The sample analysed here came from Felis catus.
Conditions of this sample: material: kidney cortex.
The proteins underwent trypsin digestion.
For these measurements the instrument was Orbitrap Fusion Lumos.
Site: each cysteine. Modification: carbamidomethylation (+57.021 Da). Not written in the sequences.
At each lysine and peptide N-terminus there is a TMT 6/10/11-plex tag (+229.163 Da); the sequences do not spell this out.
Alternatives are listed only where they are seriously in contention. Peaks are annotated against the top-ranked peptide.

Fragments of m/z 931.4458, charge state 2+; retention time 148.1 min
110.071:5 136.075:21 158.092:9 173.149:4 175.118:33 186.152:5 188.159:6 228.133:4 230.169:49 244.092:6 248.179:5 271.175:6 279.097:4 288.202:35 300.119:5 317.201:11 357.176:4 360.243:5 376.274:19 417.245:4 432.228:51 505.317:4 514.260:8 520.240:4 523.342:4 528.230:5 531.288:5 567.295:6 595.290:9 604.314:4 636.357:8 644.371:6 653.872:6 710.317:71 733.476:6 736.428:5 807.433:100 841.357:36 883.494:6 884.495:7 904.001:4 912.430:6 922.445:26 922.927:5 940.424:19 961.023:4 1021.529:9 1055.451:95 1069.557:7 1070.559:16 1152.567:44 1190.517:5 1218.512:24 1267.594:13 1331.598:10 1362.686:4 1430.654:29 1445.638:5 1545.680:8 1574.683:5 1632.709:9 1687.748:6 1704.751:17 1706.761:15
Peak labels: 136.08 is Imm-Y, 158.09 is y1-NH3, 175.12 is y1, 228.13 is int(LN), 230.17 is tag ion, 244.09 is int(NE), 271.18 is y2-NH3, 279.10 is int(DY), 288.20 is y2, 317.20 is b1, 357.18 is int(LNE), 417.25 is y3, 432.23 is b2, 514.26 is y4-NH3, 520.24 is int(YLNE), 531.29 is y4, 567.30 is a3, 595.29 is b3, 644.37 is y5, 710.32 is b4, 807.43 is y6, 841.36 is b5, 912.43 is a6, 922.93 is p-NH3++, 940.42 is b6, 1021.53 is y8, 1055.45 is b7, 1152.57 is y9, 1190.52 is a8, 1218.51 is b8, 1267.59 is y10, 1331.60 is b9, 1430.65 is y11, 1445.64 is b10, 1545.68 is y12, 1574.68 is b11
Proposed peptide: SDYDMVDYLNELR, probability 0.99
Elemental formula: C78[13C]4H125N18[15N]O28S
Backbone bonds with an ion: 12 of 12
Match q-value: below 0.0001
Protein match: Importin N-terminal domain-containing protein (KPNB1, A0ABI7XTL7)
Neutral mass: 1860.877 Da